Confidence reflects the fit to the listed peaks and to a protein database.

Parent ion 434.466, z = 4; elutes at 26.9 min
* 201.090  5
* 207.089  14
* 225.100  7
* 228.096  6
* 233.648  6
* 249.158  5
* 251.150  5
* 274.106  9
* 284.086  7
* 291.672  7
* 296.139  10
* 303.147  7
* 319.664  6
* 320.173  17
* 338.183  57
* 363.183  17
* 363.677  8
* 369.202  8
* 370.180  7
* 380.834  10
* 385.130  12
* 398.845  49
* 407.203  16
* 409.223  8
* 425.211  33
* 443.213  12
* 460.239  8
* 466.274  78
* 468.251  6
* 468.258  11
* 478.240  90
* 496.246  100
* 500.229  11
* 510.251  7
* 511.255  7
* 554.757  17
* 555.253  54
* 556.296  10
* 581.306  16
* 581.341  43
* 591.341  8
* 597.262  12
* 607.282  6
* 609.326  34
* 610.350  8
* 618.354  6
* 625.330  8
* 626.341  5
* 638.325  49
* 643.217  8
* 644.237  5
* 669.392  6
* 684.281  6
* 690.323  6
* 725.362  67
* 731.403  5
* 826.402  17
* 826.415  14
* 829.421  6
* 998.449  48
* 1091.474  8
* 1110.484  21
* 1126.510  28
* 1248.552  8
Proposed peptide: SLHSAIQGDTSGDYRK 0.99
Modified residues: none
Explained intensity: 70%
Cleavages seen: 10 of 15
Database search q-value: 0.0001
Marked peaks:
207.089 → internal-HS-18
225.100 → internal-HS
251.150 → internal-LH
319.664 → y5^2
320.173 → b3-18
338.183 → b3
363.183 → y6^2
369.202 → b7^2
407.203 → b4-18
425.211 → b4
466.274 → y3
468.258 → a5
478.240 → b5-18
496.246 → b5
554.757 → y10-18^2
555.253 → y10-17^2
581.306 → y4
581.341 → a6
609.326 → b6
638.325 → y5
690.323 → y13-18^2
725.362 → y6
826.402 → y7
998.449 → y9
1126.510 → y10

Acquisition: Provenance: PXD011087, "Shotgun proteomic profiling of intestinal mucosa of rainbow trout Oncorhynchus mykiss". Sample source (organism): Oncorhynchus mykiss. The enzyme used for digestion was trypsin. The instrument used was TripleTOF 5600.